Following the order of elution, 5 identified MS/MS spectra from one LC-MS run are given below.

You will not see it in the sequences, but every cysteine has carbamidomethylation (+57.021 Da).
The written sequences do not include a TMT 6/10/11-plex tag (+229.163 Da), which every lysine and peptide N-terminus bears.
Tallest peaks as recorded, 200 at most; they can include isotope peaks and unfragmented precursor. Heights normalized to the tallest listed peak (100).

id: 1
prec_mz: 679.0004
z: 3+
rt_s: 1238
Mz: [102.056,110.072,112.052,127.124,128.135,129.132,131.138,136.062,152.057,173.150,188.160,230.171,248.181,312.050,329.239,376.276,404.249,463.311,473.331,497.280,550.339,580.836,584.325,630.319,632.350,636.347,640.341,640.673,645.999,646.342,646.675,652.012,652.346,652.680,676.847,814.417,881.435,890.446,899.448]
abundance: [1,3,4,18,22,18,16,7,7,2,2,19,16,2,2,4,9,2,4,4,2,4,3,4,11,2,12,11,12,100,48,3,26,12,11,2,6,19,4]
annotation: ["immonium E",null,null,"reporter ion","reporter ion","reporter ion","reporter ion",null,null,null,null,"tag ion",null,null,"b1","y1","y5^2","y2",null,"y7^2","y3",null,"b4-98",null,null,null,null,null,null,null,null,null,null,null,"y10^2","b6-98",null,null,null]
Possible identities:
* VAS[Phospho]DTEEADRTSSK at M+1 [0.95]
Mods: phosphorylation on S3
Theoretical neutral mass: 2032.9720 Da
Explained intensity: 30%
Protein: Arginine-glutamic acid dipeptide repeats protein (RERE, Q9P2R6)
Measured neutral mass: 2033.979 Da (M+1 peak)

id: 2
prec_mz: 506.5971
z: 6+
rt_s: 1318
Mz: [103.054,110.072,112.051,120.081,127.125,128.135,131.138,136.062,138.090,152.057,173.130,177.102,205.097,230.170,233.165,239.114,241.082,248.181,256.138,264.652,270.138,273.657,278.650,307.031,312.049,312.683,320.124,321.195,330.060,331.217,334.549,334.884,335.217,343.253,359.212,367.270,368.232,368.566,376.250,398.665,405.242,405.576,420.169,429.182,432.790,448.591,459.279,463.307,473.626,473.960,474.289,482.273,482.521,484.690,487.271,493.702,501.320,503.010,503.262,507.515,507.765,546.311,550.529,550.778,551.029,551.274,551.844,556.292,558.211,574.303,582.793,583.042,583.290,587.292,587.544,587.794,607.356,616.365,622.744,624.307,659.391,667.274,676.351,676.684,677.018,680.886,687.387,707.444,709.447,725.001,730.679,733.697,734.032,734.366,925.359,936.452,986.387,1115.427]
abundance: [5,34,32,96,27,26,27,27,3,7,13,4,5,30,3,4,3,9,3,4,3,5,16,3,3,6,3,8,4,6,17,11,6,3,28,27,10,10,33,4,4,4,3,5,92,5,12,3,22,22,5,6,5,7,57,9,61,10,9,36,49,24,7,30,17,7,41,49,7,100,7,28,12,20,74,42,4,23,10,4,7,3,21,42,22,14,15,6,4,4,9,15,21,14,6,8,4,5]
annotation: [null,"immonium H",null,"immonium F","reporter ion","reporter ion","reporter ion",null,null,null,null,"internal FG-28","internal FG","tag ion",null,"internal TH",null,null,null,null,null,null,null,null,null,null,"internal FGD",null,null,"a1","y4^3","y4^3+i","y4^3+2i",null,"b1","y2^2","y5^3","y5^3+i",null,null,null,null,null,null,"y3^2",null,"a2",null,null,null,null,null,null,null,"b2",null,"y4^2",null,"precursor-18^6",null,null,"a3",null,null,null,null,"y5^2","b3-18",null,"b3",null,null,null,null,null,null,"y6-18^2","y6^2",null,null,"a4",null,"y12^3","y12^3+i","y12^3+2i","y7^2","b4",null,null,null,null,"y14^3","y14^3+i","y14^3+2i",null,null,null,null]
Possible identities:
* EQSIFGDHRDEEEETHMKK at M+2 [0.99]
Mods: only the fixed ones
Theoretical neutral mass: 3031.5278 Da
Explained intensity: 59%
Protein: Drebrin (DBN1, Q16643)
Measured neutral mass: 3033.539 Da (M+2 peak)

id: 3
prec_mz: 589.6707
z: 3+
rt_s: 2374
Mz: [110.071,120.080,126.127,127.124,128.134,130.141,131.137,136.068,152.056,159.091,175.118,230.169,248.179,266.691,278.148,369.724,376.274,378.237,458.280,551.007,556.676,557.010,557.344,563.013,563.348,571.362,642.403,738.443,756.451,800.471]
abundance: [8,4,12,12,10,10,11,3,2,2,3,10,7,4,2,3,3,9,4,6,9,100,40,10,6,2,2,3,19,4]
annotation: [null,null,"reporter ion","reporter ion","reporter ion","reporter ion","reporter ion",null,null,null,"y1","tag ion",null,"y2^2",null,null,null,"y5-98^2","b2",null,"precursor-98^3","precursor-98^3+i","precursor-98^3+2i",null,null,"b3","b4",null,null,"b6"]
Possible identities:
* LDLAGTLPGS[Phospho]KR at M+1 [0.90]
Mods: phosphorylation on S10
Theoretical neutral mass: 1764.9905 Da
Explained intensity: 76%
Protein: Proliferation marker protein Ki-67 (MKI67, P46013)
Measured neutral mass: 1765.990 Da (M+1 peak)

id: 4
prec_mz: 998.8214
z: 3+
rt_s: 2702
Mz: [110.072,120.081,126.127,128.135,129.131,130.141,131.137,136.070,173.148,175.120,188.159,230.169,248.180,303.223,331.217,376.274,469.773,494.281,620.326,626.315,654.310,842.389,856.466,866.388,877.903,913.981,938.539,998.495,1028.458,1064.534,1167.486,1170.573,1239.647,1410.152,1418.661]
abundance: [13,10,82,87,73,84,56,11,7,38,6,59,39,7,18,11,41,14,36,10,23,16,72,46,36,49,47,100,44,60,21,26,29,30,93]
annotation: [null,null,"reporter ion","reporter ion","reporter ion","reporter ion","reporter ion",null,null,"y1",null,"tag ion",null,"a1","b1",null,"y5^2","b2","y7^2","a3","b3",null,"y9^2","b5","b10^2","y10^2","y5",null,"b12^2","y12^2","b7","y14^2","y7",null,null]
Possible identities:
* TYCPDWDDKDWDYGKWR at M+1 [0.99]
Mods: only the fixed ones
Theoretical neutral mass: 2992.4423 Da
Explained intensity: 76%
Protein: Dual specificity protein kinase CLK1 (CLK1, P49759)
Measured neutral mass: 2993.442 Da (M+1 peak)

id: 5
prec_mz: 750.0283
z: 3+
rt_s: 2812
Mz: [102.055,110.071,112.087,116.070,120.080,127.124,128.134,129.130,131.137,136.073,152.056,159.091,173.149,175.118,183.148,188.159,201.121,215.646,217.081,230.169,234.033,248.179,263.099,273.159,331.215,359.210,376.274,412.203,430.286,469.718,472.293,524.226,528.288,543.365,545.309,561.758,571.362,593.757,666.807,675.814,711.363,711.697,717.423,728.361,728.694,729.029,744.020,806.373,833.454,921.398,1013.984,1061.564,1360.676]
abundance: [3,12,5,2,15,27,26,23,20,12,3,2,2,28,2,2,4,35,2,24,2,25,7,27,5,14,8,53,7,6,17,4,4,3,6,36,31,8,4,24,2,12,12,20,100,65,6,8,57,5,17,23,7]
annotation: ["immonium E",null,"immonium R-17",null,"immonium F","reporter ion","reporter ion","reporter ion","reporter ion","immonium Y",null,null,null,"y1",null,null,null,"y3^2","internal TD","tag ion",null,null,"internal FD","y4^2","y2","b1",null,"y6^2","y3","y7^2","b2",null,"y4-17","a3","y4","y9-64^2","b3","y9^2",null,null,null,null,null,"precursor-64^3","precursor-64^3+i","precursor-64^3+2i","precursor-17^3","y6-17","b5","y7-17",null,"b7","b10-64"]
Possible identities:
* ELVFDIDM[Oxidation]TDYDDVRR at M+1 [0.99]
Mods: oxidation on M8
Theoretical neutral mass: 2246.0728 Da
Explained intensity: 84%
Protein: DNA primase small subunit (PRIM1, P49642)
Measured neutral mass: 2247.063 Da (M+1 peak)

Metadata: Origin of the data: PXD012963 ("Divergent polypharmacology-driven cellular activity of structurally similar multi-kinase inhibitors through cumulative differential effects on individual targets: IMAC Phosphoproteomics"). Taxonomy: Homo sapiens. Conditions of this sample: strain: NCI-H1155; material: cells; health: lung cancer cell line; dose: 1 µM; time: 3 h; extract: IMAC phosphopeptide enrichment; tmt channels: DMSO vehicle, foretinib, cabozantinib (duplicates each). The proteins had been digested by trypsin. Note that the instrument was Q Exactive.